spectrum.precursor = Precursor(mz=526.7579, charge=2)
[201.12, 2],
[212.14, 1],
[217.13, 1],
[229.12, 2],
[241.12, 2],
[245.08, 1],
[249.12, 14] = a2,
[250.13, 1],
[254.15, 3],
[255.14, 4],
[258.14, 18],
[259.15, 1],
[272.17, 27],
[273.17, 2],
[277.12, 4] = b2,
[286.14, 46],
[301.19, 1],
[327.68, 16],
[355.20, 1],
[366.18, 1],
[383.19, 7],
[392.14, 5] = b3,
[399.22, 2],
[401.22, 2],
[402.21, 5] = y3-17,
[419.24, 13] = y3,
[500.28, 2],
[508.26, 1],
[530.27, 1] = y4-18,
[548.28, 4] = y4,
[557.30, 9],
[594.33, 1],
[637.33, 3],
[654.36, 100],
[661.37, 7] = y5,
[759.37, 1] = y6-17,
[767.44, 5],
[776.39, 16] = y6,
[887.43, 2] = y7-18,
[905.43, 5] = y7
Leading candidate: FEDLEPFR (0.98)
Mods: none
Chemical formula: C49H69N11O15
Monoisotopic mass: 1051.4975 Da
Error: +3.6 ppm
Explained intensity: 23%
Bonds covered: 5 of 7
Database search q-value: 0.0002
Protein: Calnexin (Canx, P35565)
Precursor neutral mass: 1051.501 Da

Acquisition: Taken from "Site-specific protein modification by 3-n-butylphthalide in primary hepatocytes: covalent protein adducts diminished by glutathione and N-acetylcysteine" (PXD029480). Species: Rattus norvegicus. Cleavage enzyme: trypsin. Mass spectrometer: Q Exactive HF-X.